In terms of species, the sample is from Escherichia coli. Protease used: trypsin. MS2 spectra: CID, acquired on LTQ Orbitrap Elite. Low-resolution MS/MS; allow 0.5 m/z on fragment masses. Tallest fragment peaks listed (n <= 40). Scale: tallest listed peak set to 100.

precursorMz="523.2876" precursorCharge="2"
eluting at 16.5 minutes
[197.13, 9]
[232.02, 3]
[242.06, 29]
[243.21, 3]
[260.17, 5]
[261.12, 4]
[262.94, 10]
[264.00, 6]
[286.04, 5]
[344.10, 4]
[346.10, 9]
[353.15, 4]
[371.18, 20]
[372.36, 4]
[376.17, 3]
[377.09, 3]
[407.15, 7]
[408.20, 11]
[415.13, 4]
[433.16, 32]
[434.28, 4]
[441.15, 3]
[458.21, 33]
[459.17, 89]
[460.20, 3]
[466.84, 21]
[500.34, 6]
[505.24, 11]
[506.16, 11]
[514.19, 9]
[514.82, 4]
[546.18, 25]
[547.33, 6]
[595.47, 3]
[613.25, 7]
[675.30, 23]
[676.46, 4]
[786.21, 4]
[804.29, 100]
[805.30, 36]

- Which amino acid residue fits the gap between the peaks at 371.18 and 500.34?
  Peak-to-peak difference 129.16; matches glutamate (E), residue mass 129.04.

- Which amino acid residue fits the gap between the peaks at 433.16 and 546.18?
  The match is leucine or isoleucine (L/I): gap 113.02, residue mass 113.08.

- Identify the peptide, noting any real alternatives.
  IKEELSNGR, probability 0.99

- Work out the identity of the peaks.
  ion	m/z
y(2)	232.02
b(2)	242.06
y(3)	346.10
b(3)-H2O	353.15
b(3)	371.18
b(3) isotope	372.36
y(4)-H2O	415.13
y(4)	433.16
y(4) isotope	434.28
y(8)²⁺	466.84
b(4)	500.34
precursor-H2O²⁺	514.19
y(5)	546.18
y(5) isotope	547.33
b(5)	613.25
y(6)	675.30
y(6) isotope	676.46
y(7)-H2O	786.21
y(7)	804.29
y(7) isotope	805.30

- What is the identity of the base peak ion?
  The identity of the m/z 804.29 peak is y(7): the last 7 residues (EELSNGR), charge 1+.